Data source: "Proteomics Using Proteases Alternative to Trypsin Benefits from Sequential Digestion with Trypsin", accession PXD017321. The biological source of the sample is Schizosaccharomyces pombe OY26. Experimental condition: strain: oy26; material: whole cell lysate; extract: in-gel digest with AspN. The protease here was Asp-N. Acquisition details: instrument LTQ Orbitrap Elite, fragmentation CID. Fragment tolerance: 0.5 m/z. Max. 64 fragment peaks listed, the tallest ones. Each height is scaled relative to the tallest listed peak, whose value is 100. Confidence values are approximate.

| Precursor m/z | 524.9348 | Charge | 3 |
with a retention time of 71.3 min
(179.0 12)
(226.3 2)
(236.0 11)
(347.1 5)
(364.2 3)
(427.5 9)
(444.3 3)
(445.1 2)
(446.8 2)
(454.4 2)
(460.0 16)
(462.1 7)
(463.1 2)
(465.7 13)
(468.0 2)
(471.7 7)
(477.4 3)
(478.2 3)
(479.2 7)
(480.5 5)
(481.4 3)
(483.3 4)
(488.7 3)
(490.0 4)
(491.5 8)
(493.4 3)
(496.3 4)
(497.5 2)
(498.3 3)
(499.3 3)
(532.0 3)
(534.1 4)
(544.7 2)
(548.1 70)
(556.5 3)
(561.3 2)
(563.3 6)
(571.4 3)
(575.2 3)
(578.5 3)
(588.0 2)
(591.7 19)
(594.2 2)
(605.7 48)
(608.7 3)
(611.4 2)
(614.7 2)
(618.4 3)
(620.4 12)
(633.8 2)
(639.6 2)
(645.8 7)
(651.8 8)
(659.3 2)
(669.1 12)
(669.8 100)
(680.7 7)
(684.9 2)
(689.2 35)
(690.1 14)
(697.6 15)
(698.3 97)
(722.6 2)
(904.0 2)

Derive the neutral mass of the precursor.
1571.783 Da; that is (m/z − 1.00728) times 3.

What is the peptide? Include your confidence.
{"DIRAQIRQIDQGC[Carbamidomethyl]": "99%"}

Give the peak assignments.
179.0: y1, 236.0: y2, 364.2: y3, 479.2: y4, 427.5: b7 2+, 548.1: b9 2+, 605.7: b10 2+, 669.8: b11 2+, 698.3: b12 2+, 465.7: b12 3+, 689.2: b12-H2O 2+

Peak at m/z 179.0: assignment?
m/z: 179.0 | Ion: y1 | Description: the last residue (C), charge 1+

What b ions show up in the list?
b7, b9, b10, b11 and b12.

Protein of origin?
ATP-dependent RNA helicase ded1 (ded1, O13370), residues 294 to 306.

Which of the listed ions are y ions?
y1, y2, y3 and y4.